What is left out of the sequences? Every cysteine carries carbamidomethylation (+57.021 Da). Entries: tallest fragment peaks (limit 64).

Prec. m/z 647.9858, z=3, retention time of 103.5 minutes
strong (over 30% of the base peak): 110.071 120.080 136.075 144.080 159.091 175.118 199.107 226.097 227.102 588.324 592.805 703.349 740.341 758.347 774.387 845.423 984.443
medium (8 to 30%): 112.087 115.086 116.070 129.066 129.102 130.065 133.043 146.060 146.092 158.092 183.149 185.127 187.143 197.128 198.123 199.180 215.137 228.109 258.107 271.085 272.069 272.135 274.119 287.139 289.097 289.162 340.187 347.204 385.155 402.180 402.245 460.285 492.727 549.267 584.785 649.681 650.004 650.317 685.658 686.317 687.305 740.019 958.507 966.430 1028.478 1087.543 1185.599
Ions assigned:
y(1): 175.118
y(2): 289.162
y(3): 402.245
y(4): 588.324
y(5): 703.349
y(6): 774.387
y(7): 845.423
y(8): 958.507
y(9): 1087.543
y(10)^2: 592.805
b(2): 289.097
b(3): 402.180
b(6): 687.305
b(7): 758.347
b(9): 984.443
y(1)-17: 158.092
y(2)-17: 272.135
y(5)-17: 686.317
b(2)-18: 271.085
b(2)-17: 272.069
b(3)-17: 385.155
b(7)-18: 740.341
b(9)-18: 966.430
internal GA: 129.066
internal LA: 185.127
internal PE-28: 199.107
internal PE: 227.102
internal AAD: 258.107
internal CL: 274.119
internal PEL: 340.187
imm R-17: 112.087
imm C(cam): 133.043
imm W: 159.091
Peptide call: QCLLN[Deamidated]GAPELAADWLNR
Certainty: very likely, 95%
Mods: deamidation on N5; Chemical formula: C84H132N24O27S; Monoisotopic mass: 1940.9414 Da; Precursor error: -3.0 ppm; Explained intensity: 60%; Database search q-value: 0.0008; Protein: Chromatin-remodeling ATPase INO80 (INO80, Q9ULG1); Residues: 1048-1064; Organism: Homo sapiens

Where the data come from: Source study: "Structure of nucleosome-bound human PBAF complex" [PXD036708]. The sample originates from Homo sapiens. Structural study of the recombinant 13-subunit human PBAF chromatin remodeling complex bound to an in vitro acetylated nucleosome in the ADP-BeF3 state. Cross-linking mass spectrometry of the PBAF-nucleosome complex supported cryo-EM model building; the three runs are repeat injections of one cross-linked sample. Experimental condition: strain: Expi293F; material: purified recombinant PBAF complex bound to acetylated nucleosome; treatment: DSS cross-linking with ADP-BeF3. The digest was prepared with trypsin. Acquired on Q Exactive with HCD.